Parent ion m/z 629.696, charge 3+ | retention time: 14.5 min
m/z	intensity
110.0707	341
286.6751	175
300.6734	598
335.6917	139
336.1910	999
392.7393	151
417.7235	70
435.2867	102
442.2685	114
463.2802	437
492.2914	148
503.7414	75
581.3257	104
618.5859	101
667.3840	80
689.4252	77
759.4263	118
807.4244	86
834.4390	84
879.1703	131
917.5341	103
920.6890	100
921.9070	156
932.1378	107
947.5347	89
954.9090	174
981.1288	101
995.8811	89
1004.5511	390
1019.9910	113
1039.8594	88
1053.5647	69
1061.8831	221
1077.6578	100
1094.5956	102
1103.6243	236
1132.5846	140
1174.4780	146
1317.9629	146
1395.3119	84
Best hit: (tmtpro)-SAHALVGLLNDLFGR
Posterior probability: 99%
Modified residues: a TMTpro tag on the N-terminus; Intensity explained: 55%; Bonds covered: 8 of 14; Precursor neutral mass: 1886.066 Da; Order not shown by the fragments: S1-A2, L9-D11, L12-R15
Labelled peaks: y4 at 492.29; y7 at 834.44; y7²⁺ at 417.72; y8 at 947.53; y9 at 1004.55; y10 at 1103.62; b2 at 463.28; b3²⁺ at 300.67; b4²⁺ at 336.19; b5²⁺ at 392.74; b6²⁺ at 442.27; a2 at 435.29; Imm-H at 110.07

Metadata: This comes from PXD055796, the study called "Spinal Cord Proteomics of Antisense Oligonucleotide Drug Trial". Sample organism: Homo sapiens. Experimental condition: run type: fraction series; material: spinal cord tissue; extract: high-pH reversed-phase peptide fraction; fraction: 49. The peptides come from proteins digested with trypsin. MS/MS on Orbitrap Astral, fragmentation by HCD.